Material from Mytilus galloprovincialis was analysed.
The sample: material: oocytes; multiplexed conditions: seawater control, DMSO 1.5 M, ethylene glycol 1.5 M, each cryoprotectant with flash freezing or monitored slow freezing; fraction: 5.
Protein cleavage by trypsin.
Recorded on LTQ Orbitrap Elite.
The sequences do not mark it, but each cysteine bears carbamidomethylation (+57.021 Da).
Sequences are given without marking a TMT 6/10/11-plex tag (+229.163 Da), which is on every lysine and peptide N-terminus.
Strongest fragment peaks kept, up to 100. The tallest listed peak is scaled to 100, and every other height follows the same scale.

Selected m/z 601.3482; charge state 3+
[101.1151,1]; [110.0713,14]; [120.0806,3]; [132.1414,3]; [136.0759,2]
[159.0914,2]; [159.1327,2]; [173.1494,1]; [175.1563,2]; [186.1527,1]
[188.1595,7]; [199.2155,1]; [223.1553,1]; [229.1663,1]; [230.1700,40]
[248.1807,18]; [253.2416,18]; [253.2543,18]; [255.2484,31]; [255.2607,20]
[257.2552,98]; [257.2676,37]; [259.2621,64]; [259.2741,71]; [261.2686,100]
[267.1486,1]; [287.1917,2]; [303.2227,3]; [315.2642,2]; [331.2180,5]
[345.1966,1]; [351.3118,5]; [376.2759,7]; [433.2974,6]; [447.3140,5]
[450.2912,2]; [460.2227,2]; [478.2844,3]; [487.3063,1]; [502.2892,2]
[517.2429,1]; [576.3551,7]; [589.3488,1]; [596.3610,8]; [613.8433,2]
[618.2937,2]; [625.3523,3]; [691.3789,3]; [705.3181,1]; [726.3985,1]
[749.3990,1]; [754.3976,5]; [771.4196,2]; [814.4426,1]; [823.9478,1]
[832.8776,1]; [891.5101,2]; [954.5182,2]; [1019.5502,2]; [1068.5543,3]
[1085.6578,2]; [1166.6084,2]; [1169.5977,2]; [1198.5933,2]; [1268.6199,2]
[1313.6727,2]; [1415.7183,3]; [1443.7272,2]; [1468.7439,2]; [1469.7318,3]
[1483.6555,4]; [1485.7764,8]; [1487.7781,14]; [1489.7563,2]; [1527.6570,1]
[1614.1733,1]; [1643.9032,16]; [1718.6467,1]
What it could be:
1. TFFEKDEAK [high]
Modifications: only the fixed ones
Monoisotopic mass: 1801.0230 Da
Precursor error: -0.1 ppm
Explained intensity: 12%
Cleavages seen: 8 of 8
Precursor neutral mass: 1801.023 Da
Order taken from the database: none
Annotation:
120.08: imm(F)
230.17: tag ion
303.22: a1
331.22: b1
376.28: y1
447.31: y2
450.29: a2
478.28: b2
576.36: y3
589.35: y6^2+
613.84: b6^2+
625.35: b3
691.38: y4
726.40: a4
754.40: b4